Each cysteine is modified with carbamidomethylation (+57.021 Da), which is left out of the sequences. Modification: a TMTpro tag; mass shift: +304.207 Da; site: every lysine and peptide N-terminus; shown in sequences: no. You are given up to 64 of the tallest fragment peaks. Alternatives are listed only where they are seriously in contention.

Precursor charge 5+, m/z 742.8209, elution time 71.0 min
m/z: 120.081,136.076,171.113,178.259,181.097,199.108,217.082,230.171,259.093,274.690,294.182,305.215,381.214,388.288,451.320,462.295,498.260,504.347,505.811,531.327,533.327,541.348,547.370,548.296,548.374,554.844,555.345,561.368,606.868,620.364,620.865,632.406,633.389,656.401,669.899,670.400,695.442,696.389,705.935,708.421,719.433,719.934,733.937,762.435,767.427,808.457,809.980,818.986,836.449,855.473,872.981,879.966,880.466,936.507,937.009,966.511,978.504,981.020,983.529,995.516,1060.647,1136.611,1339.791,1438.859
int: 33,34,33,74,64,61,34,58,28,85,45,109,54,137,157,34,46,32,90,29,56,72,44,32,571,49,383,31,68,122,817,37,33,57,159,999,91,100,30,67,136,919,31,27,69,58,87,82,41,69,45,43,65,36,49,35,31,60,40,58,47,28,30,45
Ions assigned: 451.320 [y1] | 548.374 [y2] | 274.690 [y2^2+] | 695.442 [y3] | 855.473 [y4] | 983.529 [y5] | 708.421 [y6^2+] | 808.457 [y8^2+] | 872.981 [y9^2+] | 981.020 [y11^2+] | 1136.611 [y14^2+] | 462.295 [b3^2+] | 505.811 [b4^2+] | 555.345 [b5^2+] | 620.865 [b6^2+] | 1339.791 [b7] | 670.400 [b7^2+] | 1438.859 [b8] | 719.934 [b8^2+] | 818.986 [b10^2+] | 966.511 [y5-NH3] | 809.980 [b10-H2O^2+] | 171.113 [int. PT-CO] | 181.097 [int. PT-H2O] | 199.108 [int. PT] | 217.082 [int. ES] | 259.093 [int. EE] | 504.347 [int. AK] | 561.368 [int. KQ] | 632.406 [int. AKQ] | 633.389 [int. EAK] | 762.435 [int. EEAK] | 120.081 [imm. F] | 305.215 [intact tag]
Proposed peptides:
1. KGESVMVVPTLSEEEAKQCFPK (confidence 0.99)
Formula: C140[13C]28H277N31[15N]8O48S2
Calculated mass: 3709.0577 Da
Intensity explained: 74%
Bond coverage: 16 of 21
Organism: Mus musculus

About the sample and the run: Species of origin: Mus musculus. Sample details: material: heart. Digestion of the proteins employed trypsin. The measurements used Orbitrap Fusion Lumos as the mass spectrometer and HCD for fragmentation.